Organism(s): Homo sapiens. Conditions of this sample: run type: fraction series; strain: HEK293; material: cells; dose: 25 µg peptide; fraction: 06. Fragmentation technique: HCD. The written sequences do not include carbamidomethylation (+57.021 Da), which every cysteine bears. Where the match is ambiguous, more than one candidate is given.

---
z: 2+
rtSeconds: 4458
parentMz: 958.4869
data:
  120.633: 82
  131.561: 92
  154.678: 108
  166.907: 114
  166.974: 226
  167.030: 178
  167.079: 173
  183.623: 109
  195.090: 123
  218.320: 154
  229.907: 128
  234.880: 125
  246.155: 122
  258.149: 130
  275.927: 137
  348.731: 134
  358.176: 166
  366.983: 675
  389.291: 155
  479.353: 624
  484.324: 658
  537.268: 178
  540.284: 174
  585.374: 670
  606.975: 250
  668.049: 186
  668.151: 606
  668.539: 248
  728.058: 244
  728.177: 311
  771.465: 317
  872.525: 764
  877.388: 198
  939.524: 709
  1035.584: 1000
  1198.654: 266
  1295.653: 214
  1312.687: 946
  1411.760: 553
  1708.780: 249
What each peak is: {"y4": 484.324, "y5": 585.374, "y7": 771.465, "y8": 872.525, "y9": 1035.584, "y10": 1198.654, "y11": 1312.687, "y12": 1411.760, "b4": 358.176, "y11-NH3": 1295.653}
Peptide: AANTM[+15.9949]VNYYTSVTPVLR (99%)
Modifications: oxidation on M5
Calculated monoisotopic mass: 1914.9509 Da
Precursor mass error: +4.3 ppm
Share of listed intensity explained: 44%
Precursor neutral mass: 1914.959 Da